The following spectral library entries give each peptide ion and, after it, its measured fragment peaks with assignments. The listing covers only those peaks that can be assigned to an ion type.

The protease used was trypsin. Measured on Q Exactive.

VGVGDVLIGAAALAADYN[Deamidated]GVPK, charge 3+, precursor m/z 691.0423
130.09[15] y_1-NH3
136.08[55] Imm-Y
147.11[18] y_1
157.13[14] internal AL-CO
185.13[13] internal AL
213.16[10] internal VL
244.17[100] y_2
515.28[14] y_5
640.37[10] b_7
678.35[16] y_6
753.45[13] b_8
793.37[17] y_7
810.47[11] b_9
864.41[52] y_8
881.50[12] b_10
935.44[36] y_9
952.55[18] b_11
1023.58[11] b_12
Reliability: fairly confident